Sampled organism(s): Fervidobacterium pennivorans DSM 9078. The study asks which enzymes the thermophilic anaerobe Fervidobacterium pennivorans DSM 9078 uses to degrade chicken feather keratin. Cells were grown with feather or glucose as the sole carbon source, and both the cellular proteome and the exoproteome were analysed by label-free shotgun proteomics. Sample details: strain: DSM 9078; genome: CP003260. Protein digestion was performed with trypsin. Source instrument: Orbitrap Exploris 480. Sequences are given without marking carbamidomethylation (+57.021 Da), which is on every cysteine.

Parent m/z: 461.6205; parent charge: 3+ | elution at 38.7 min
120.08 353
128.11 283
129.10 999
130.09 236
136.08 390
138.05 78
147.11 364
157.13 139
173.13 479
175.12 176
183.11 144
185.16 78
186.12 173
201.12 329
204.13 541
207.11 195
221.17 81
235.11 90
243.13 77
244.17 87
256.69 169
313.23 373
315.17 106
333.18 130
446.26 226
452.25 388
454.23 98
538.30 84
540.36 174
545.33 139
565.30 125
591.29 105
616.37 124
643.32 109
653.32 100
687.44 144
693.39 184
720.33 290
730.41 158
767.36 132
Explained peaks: [(147.11, "y1"), (204.13, "y2"), (333.18, "y3"), (446.26, "y4"), (545.33, "y5"), (616.37, "y6"), (730.41, "y7"), (540.36, "b5"), (129.10, "y1-H2O"), (130.09, "y1-NH3"), (186.12, "y2-H2O"), (315.17, "y3-H2O")]
Plausible peptides:
1. RKLAALNAVLEGK, 99%
Mods: none | Elemental formula: C61H111N19O17 | Intensity explained: 39% | Bonds covered: 8 of 12 | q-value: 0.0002 | Organism: Fervidobacterium pennivorans | Measured neutral mass: 1381.840 Da | Order not fixed by the main ion series: R1-A5